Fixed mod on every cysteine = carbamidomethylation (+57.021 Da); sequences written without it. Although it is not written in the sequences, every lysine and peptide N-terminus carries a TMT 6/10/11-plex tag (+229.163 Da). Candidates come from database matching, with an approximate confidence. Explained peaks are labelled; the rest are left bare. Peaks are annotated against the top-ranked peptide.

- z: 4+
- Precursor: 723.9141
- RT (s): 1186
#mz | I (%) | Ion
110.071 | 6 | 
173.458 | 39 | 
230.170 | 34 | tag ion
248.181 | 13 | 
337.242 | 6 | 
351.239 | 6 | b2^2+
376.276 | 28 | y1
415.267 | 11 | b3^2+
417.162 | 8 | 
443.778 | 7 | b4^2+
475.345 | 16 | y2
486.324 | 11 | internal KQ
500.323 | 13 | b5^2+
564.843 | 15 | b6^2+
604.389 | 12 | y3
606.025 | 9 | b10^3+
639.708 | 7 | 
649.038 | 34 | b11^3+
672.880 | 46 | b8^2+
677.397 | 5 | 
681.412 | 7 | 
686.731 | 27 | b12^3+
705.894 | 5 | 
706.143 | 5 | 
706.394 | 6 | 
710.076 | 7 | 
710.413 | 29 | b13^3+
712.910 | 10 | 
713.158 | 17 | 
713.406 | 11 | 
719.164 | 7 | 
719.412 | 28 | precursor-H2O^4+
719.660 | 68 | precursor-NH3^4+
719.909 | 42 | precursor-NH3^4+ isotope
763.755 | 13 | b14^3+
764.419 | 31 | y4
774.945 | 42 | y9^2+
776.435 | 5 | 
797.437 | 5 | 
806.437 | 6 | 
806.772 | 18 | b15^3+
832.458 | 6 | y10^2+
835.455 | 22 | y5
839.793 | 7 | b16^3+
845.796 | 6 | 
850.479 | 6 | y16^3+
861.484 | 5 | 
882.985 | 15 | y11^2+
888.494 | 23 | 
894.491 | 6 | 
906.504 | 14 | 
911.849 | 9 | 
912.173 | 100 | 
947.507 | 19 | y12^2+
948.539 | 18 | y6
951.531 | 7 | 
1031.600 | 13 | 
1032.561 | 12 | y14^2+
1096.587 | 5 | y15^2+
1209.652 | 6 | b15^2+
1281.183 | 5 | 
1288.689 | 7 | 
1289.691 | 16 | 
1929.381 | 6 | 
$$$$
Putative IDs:
1) NKQGLETDNKELACEVK - 99%
Mass error: +2.6 ppm
Matched intensity: 63%
Bond coverage: 15 of 16
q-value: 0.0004
Source protein: Myosin-10 (MYH10, P35580)
Position in protein: 1225-1241

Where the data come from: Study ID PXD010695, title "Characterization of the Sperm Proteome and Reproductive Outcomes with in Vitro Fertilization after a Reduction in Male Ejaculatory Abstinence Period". The sample comes from Homo sapiens. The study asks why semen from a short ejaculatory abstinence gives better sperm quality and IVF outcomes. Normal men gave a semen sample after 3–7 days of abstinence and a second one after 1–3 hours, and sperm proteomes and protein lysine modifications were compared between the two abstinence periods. Sample conditions: material: sperm from semen; clinical group: normal. For digestion, trypsin was used. The measurements used Orbitrap Fusion as the mass spectrometer and HCD for fragmentation.